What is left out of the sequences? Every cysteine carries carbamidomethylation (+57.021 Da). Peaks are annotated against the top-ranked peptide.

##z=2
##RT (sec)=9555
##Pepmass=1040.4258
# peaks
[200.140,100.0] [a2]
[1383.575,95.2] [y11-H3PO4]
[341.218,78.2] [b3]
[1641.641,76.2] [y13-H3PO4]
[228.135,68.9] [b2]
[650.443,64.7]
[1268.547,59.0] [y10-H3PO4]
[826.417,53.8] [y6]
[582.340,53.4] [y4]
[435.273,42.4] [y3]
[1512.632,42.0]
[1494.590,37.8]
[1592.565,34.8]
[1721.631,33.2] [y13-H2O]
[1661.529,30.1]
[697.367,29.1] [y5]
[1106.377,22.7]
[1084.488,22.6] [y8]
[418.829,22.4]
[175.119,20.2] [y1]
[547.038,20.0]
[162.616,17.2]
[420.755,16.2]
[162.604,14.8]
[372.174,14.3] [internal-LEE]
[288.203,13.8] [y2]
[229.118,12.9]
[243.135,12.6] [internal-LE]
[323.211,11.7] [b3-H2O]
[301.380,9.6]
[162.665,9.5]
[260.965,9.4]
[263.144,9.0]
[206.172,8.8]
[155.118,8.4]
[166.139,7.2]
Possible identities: {"NLLEEDS(ph)DEEEDFFLR": "high"}
Modified residues: phosphorylation on S7
Elemental formula: C86H127N20O38P
Theoretical neutral mass: 2078.8358 Da
Precursor error: +0.6 ppm
Bonds covered: 9 of 15
Observed mass: 2078.837 Da
Residues the ladder does not order: N1-L2, E4-D8

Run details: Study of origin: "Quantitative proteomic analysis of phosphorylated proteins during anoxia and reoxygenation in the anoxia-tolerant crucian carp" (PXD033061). The biological source of the sample is Carassius carassius. The study asks how protein phosphorylation in the brain and liver of the anoxia-tolerant crucian carp changes during anoxia and reoxygenation. Fish were kept 5 days in normoxia, 5 days in anoxia, or 5 days in anoxia followed by 1 day of reoxygenation, and phosphopeptides were quantified label-free. This deposit holds only brain runs. Peptides were produced with trypsin as the protease. The mass spectrometer used for acquisition was Q Exactive.